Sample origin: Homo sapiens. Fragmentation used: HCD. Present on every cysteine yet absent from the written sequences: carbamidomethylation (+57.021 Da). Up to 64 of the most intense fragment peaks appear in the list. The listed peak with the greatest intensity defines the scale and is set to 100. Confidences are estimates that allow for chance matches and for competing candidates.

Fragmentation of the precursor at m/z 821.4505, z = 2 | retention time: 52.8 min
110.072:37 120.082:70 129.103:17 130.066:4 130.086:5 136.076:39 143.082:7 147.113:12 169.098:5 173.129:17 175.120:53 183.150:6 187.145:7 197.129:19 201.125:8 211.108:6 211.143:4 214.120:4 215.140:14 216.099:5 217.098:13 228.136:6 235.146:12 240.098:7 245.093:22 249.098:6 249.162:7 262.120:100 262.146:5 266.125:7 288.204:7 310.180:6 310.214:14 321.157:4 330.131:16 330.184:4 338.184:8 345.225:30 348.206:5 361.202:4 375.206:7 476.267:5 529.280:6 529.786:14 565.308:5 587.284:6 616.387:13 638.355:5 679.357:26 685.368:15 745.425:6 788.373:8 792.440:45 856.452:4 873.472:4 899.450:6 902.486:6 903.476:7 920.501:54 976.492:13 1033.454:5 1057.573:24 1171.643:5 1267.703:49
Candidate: FNIPLHQINQVYR (prob. 0.99)
PTMs: none; Chemical formula: C76H116N22O19; Calculated mass: 1640.8787 Da; Mass error: +4.7 ppm; Explained intensity: 61%; Protein match: Upstream-binding protein 1 (UBP1, Q9NZI7); Location: 486-498; Organism: Homo sapiens; Neutral mass: 1640.886 Da; Residues the ladder does not order: F1-N2, P4-L5, Q10-V11
Assigned peaks: 175.12 -> y1, 338.18 -> y2, 565.31 -> y4, 679.36 -> y5, 792.44 -> y6, 920.50 -> y7, 1057.57 -> y8, 529.28 -> y8^2, 1267.70 -> y10, 262.12 -> b2, 375.21 -> b3, 321.16 -> y2-17, 903.48 -> y7-17, 245.09 -> b2-17, 183.15 -> internal IP-28, 211.14 -> internal IP, 228.14 -> internal NI, 266.13 -> internal HQ, 348.21 -> internal PLH, 476.27 -> internal PLHQ, 110.07 -> imm H, 120.08 -> imm F, 136.08 -> imm Y